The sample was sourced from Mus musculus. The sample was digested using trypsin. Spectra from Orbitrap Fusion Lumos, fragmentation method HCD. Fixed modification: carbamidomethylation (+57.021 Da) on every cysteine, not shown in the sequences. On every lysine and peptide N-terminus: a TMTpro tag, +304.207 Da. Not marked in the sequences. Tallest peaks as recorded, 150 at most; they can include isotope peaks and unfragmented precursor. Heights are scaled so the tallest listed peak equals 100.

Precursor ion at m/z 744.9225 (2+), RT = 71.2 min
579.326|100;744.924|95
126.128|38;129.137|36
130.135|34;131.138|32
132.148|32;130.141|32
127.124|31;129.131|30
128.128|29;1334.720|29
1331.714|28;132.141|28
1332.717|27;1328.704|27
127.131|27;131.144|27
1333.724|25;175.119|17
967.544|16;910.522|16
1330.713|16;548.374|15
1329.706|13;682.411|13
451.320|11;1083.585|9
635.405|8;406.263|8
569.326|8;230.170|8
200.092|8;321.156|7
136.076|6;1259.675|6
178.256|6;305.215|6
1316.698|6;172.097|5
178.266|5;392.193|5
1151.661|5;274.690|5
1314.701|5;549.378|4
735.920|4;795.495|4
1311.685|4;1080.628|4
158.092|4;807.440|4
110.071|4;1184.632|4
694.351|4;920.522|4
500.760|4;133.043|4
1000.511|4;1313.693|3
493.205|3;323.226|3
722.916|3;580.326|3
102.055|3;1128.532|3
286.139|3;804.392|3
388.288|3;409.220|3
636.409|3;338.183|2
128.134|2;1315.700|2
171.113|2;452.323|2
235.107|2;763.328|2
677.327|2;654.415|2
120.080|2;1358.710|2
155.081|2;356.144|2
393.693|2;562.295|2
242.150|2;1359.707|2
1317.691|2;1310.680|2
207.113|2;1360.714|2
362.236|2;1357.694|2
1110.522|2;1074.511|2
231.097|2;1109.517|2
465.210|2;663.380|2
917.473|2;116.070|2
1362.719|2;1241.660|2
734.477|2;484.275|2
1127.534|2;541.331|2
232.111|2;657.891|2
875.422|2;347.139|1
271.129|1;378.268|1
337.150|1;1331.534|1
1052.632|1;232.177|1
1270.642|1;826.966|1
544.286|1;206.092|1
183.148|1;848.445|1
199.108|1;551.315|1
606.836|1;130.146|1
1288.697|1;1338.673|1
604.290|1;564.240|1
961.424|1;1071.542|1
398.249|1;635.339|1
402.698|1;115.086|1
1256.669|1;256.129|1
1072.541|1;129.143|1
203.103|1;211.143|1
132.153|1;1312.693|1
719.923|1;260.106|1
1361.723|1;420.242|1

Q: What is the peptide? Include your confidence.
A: TYLLDGIAYR (99%)

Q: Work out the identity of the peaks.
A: y1 = 175.12, y2 = 338.18, y3 = 409.22, y5 = 579.33, y6 = 694.35, y7 = 807.44, y8 = 920.52, y9 = 1083.59, b1 = 406.26, b2 = 569.33, b3 = 682.41, b4 = 795.50, b5 = 910.52, b6 = 967.54, b7 = 1080.63, b8 = 1151.66, y1-NH3 = 158.09, y2-NH3 = 321.16, y3-NH3 = 392.19, y5-NH3 = 562.30, y6-NH3 = 677.33, b2-H2O = 551.32, a1 = 378.27, a2 = 541.33, a3 = 654.42, a7 = 1052.63, parent-H2O(2+) = 735.92, parent(2+) = 744.92, internal-GI = 171.11, internal-AY-CO = 207.11, internal-AY = 235.11, internal-GIA = 242.15, internal-LDG = 286.14, imm Y = 136.08, cleaved tag = 305.22, reporter = 126.13, reporter = 127.12, reporter = 127.13, reporter = 128.13, reporter = 128.13, reporter = 129.13, reporter = 129.14, reporter = 129.14, reporter = 130.14, reporter = 130.14, reporter = 130.15, reporter = 131.14, reporter = 131.14, reporter = 132.14, reporter = 132.15, reporter = 132.15, y5 13C = 580.33